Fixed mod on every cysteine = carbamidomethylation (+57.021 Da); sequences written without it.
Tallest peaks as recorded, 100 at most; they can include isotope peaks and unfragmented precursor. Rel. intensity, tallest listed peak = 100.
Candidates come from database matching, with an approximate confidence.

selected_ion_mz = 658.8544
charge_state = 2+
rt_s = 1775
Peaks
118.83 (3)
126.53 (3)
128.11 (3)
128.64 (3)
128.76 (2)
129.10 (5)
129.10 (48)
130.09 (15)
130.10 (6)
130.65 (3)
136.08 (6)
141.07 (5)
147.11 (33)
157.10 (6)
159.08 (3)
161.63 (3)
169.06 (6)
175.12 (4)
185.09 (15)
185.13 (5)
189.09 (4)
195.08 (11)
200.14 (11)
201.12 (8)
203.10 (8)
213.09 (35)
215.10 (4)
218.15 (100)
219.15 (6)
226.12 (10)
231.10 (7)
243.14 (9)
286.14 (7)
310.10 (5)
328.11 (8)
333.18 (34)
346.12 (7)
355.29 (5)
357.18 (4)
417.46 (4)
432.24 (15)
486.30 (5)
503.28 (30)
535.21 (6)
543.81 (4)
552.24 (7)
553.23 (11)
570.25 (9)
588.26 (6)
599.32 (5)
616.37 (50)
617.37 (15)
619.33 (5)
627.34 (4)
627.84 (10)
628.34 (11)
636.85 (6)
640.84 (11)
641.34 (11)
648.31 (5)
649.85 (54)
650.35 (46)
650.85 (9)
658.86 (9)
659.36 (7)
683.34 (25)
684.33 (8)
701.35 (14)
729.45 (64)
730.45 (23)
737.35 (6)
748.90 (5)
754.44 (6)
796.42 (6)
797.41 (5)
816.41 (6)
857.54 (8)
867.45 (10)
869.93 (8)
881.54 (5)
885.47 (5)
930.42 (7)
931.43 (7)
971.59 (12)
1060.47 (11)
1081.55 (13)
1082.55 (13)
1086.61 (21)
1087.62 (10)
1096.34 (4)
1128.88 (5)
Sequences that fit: {"[Acetyl]-TSDNKILAVDAK": "good"}
Calculated monoisotopic mass: 1315.6983 Da; Share of listed intensity explained: 75%; Backbone bonds with an ion: 10 of 11; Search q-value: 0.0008
Assignments:
* 129.10 = y1-H2O
* 130.09 = y1-NH3
* 130.10 = y1-H2O iso1
* 147.11 = y1
* 185.13 = internal LA
* 200.14 = y2-H2O
* 201.12 = y2-NH3
* 203.10 = a2
* 213.09 = b2-H2O
* 215.10 = internal VD
* 218.15 = y2
* 219.15 = y2 iso1
* 231.10 = b2
* 243.14 = internal NK
* 286.14 = internal AVD
* 328.11 = b3-H2O
* 333.18 = y3
* 346.12 = b3
* 357.18 = internal AVDA
* 432.24 = y4
* 486.30 = y9 2+
* 503.28 = y5
* 543.81 = y10 2+
* 570.25 = b5-H2O
* 588.26 = b5
* 616.37 = y6
* 617.37 = y6 iso1
* 649.85 = p-H2O 2+
* 650.35 = p-H2O 2+ iso1
* 650.85 = p-H2O 2+ iso2
* 658.86 = p 2+
* 659.36 = p 2+ iso1
* 683.34 = b6-H2O
* 701.35 = b6
* 729.45 = y7
* 730.45 = y7 iso1
* 796.42 = b7-H2O
* 797.41 = b7-NH3
* 857.54 = y8
* 867.45 = b8-H2O
* 885.47 = b8
* 971.59 = y9
* 1081.55 = b10-H2O
* 1082.55 = b10-H2O iso1
* 1086.61 = y10
* 1087.62 = y10 iso1

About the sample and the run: Sample origin: Flavobacterium johnsoniae UW101. Cleaved with trypsin. The data come from Orbitrap Fusion Lumos.